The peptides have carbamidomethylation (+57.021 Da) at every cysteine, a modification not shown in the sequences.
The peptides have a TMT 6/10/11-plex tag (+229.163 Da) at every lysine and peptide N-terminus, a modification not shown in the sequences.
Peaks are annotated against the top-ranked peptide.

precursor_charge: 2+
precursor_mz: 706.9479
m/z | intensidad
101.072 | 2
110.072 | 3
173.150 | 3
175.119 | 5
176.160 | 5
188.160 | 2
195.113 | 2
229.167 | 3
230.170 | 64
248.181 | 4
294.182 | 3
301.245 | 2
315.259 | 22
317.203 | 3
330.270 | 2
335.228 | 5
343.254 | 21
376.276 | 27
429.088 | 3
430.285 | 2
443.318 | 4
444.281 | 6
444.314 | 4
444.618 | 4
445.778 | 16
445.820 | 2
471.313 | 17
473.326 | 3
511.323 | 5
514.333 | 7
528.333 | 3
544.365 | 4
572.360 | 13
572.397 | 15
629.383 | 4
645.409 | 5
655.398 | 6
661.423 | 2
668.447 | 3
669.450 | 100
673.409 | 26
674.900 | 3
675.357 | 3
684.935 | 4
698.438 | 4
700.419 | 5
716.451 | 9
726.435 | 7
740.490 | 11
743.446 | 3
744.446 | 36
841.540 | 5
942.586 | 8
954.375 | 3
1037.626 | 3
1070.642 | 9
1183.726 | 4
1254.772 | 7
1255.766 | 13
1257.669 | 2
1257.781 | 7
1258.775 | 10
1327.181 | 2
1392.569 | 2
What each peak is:
mz,ion
669.450,y4
230.170,tag ion
744.446,b5
376.276,y1
673.409,b4
315.259,a1
343.254,b1
471.313,b2
572.397,y3
572.360,b3
740.490,y5
1070.642,y8
716.451,a5
942.586,y7
726.435,b5-H2O
655.398,b4-H2O
645.409,a4
335.228,y4(2+)
841.540,y6
544.365,a3
443.318,a2
698.438,prec-NH3(2+)
294.182,internal-PPV
1037.626,b8
195.113,internal-PP
101.072,imm Q
Best hit: IQTTAPPVK - 99%
PTMs: only the fixed ones | Formula: C59[13C]8H115N13[15N]2O17 | Explained intensity: 72% | Cleavages seen: 7 of 8 | Protein match: NADPH--cytochrome P450 reductase (Por, P00388) | Protein positions: 57-65 | Protein's organism: Rattus norvegicus | Order taken from the database: P7-V8

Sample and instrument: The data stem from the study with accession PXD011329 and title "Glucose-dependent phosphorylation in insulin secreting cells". The sample under study is from Rattus norvegicus. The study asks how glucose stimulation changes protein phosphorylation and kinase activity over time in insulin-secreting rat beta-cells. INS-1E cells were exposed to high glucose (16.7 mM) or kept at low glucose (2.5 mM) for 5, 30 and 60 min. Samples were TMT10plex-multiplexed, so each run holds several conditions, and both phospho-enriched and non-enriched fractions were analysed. The peptides result from digestion with trypsin. Acquired on LTQ Orbitrap Elite.